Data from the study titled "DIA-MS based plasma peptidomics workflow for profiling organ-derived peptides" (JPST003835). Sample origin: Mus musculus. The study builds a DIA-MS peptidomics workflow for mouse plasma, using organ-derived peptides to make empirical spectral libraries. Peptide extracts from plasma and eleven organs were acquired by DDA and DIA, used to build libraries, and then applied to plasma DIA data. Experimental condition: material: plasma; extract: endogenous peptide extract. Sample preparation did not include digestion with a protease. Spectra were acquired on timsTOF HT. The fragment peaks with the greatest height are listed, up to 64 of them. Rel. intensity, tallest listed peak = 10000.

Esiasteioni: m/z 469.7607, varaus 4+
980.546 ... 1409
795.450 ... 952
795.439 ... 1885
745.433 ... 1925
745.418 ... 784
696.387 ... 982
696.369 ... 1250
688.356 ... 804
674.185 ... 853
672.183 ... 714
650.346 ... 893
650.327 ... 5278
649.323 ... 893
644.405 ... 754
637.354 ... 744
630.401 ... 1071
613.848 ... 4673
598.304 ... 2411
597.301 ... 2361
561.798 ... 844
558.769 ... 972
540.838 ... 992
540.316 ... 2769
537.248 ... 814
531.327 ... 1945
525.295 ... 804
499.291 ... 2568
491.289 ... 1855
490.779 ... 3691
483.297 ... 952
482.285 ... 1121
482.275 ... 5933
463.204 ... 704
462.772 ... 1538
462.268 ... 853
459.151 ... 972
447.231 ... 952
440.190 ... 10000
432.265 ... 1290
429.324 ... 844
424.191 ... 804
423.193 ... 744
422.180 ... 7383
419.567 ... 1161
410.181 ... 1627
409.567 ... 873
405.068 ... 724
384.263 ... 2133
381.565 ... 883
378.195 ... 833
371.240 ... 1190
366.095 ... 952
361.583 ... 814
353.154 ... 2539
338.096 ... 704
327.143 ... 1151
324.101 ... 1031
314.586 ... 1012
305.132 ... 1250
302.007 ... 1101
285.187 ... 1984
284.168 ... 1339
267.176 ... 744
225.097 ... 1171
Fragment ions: {"y2 +HK": 284.168, "y4 +PT": 482.275, "y5 +D": 597.301, "y6 +V": 696.369, "y7 +V": 795.439, "y8(2+) +K": 462.268, "y9 +G": 980.546, "y9(2+)": 490.779, "y10(2+) +V": 540.316, "y11(2+) +F": 613.848, "y11(3+)": 409.567, "b2 +HS": 225.097, "b3 +Q": 353.154, "b4 +S": 440.190, "b5 +P": 537.248, "b6 +L": 650.327, "b4-H2O": 422.180, "int VGKV": 384.263}
Candidates, best first: {"HSQSPLFVGKVVDPTHK": 0.99}
Molecular formula: C85H134N24O24; Calculated mass: 1875.0003 Da; Mass error: +7.1 ppm; Explained intensity: 53%; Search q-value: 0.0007; Protein match: Alpha-1-antitrypsin 1-5 (Serpina1e, Q00898); Location: 397-413; Neutral mass: 1875.014 Da; Residues whose order the peaks leave open: H1-S2, P14-T15, H16-K17